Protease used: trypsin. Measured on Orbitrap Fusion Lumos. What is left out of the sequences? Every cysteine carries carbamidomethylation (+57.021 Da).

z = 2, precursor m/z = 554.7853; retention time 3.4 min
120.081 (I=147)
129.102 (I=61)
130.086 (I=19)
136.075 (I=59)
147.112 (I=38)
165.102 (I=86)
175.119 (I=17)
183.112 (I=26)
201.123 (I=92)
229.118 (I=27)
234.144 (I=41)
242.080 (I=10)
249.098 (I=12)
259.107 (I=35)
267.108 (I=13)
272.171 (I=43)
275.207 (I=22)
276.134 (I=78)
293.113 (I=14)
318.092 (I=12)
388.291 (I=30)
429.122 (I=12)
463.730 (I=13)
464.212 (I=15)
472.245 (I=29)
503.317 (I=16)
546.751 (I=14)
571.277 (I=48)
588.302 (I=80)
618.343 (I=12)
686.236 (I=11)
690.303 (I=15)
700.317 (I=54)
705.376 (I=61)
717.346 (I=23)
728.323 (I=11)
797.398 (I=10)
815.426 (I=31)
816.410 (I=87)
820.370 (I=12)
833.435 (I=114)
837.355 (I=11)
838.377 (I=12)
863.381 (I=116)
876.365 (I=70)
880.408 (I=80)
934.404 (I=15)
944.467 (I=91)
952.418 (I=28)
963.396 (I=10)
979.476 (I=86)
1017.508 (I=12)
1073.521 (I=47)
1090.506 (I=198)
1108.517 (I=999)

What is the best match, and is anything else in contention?
FQQSDDLKK, probability 0.99

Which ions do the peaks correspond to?
immonium F	120.08
y1-H2O	129.10
y1-NH3	130.09
y1	147.11
b2-NH3	259.11
y2	275.21
b2	276.13
int SDD	318.09
y3	388.29
y8-H2O 2+	472.25
y4	503.32
y5	618.34
y6	705.38
y7-H2O	815.43
y7-NH3	816.41
y7	833.44
y8-NH3	944.47

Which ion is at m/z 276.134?
Ion b2 is the peak at m/z 276.134: the first 2 residues (FQ), charge 1+.

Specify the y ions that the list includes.
y1, y2, y3, y4, y5, y6 and y7.